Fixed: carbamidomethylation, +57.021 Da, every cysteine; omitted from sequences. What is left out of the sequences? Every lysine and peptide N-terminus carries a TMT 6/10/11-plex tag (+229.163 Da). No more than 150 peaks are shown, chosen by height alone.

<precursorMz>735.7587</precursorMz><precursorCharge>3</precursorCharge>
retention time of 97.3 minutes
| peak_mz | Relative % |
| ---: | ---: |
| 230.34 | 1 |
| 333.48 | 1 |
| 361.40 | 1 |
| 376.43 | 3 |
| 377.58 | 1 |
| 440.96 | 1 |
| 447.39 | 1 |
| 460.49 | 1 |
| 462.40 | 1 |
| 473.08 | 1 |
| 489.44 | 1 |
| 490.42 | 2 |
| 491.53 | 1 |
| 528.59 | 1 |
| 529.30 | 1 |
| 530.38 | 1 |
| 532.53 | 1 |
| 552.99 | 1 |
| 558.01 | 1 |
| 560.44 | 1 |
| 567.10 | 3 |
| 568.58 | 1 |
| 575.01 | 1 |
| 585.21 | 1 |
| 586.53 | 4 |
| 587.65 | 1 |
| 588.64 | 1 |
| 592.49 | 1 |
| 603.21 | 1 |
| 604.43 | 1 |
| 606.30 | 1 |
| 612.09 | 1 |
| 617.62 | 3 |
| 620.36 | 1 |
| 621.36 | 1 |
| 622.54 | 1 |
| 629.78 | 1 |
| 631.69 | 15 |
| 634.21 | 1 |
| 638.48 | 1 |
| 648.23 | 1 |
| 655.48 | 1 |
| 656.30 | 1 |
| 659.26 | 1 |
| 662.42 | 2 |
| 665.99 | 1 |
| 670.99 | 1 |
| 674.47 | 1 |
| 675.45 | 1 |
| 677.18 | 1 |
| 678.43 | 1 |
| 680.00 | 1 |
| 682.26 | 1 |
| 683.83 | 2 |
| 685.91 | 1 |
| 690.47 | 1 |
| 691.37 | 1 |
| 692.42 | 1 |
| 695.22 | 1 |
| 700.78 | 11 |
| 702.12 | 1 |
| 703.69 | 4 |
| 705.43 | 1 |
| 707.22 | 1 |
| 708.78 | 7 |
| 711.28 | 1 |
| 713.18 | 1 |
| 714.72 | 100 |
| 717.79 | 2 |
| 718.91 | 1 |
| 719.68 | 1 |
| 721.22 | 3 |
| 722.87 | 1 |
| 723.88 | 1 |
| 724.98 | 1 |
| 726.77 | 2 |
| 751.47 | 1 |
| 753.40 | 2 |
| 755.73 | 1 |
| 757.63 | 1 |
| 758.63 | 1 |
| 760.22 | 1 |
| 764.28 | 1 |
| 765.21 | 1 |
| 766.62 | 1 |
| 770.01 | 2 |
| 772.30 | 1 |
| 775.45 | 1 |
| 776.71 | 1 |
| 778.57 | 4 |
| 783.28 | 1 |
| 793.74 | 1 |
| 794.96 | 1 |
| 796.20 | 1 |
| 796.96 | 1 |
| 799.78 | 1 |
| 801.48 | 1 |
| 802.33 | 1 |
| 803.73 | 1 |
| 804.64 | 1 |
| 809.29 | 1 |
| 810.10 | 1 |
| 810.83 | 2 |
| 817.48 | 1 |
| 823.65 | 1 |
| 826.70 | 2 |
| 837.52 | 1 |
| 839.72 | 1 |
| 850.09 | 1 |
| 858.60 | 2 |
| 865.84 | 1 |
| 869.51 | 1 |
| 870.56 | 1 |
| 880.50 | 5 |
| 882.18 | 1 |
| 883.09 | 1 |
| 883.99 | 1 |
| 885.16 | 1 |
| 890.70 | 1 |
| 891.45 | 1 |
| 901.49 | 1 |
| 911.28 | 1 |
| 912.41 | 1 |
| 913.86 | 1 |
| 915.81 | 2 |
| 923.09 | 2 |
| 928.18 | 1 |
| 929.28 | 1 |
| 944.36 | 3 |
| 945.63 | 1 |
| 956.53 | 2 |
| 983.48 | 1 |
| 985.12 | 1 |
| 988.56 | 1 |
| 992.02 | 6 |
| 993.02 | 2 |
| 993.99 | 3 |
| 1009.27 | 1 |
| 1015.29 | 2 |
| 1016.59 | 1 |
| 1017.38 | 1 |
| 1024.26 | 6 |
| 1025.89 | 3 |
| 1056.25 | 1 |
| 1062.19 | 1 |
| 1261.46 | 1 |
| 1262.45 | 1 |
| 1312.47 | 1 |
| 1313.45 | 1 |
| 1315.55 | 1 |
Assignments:
376.43	y1 +K
586.53	y3 +PI
700.78	y4 +N
858.60	y11 2+
631.69	b7 2+
810.83	b10 2+ +PM(ox)N
915.81	b12 2+ +PI
377.58	y1 isotope
587.65	y3 isotope
Candidate: MEIATKEPM(ox)NPIK, 0.99
Formula: C89[13C]12H172N19[15N]3O27S2
Calculated monoisotopic mass: 2204.2517 Da
Mass error: +1.1 ppm
Bond coverage: 5 of 12
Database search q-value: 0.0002
Protein match: Inorganic pyrophosphatase 2, mitochondrial (PPA2, Q9H2U2)
Location: 106-118
Taxon: Homo sapiens
Observed mass: 2204.254 Da
Stretches of unproven order: M1-E2, I3-E7, P8-M9, P11-I12

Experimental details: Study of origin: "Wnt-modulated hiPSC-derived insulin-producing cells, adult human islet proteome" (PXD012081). The sample material stems from Homo sapiens. Recorded for this sample: run type: fraction series; material: hiPSC-derived pancreatic endocrine cells and adult pancreatic islets (mixed in TMT pool); extract: basic pH reversed-phase peptide fraction. Protein cleavage by trypsin. Tandem mass spectra were obtained on Orbitrap Fusion by means of CID fragmentation. Fragment masses are of low resolution, good to about 0.5 m/z.